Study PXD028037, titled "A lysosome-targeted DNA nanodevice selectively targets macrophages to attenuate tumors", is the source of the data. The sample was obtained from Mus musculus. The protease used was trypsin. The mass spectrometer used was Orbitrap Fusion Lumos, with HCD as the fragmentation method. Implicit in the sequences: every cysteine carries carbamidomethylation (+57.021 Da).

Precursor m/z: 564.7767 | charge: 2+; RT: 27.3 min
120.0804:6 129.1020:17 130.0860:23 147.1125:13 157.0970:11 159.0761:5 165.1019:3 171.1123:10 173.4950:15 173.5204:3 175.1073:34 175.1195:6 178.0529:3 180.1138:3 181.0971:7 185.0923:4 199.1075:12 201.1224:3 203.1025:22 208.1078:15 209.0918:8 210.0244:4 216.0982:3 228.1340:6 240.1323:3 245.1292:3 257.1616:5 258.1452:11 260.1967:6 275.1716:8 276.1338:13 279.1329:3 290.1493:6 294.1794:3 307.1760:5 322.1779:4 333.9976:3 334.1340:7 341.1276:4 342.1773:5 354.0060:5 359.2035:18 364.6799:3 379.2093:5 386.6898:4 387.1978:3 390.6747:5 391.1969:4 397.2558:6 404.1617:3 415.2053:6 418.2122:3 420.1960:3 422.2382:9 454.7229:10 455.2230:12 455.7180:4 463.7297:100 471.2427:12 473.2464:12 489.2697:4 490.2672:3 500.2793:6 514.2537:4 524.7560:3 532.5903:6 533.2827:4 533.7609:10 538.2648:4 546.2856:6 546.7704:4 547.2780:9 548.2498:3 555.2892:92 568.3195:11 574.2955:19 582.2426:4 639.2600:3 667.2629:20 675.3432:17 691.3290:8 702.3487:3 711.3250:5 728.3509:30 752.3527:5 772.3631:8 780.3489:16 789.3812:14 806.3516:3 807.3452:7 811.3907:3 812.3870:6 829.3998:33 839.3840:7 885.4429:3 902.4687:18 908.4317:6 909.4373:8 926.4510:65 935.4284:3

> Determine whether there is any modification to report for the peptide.
Nope.

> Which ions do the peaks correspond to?
- y1-H2O, 129.1020
- y1-NH3, 130.0860
- y1, 147.1125
- a2, 175.1073
- b2-H2O, 185.0923
- b2, 203.1025
- y2, 260.1967
- y6²⁺, 364.6799
- y3, 397.2558
- y7²⁺, 415.2053
- y8-H2O²⁺, 454.7229
- y8-H2O²⁺+i, 455.2230
- y8²⁺, 463.7297
- y9²⁺, 514.2537
- y5, 568.3195
- int PTCGNH, 667.2629
- y6-NH3, 711.3250
- y6, 728.3509
- y7-H2O, 811.3907
- y7, 829.3998
- y8, 926.4510

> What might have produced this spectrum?
TTPTCGNHIK (prob. 0.99)

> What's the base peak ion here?
Ion y8²⁺ is the peak at m/z 463.7297: the last 8 residues (PTCGNHIK), charge 2+.

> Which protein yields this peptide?
Coronin-7 (Coro7, Q9D2V7), residues 30 to 39; it is shared, with other genes numbering 1.

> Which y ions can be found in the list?
y1, y2, y3, y5, y6, y7, y8 and y9.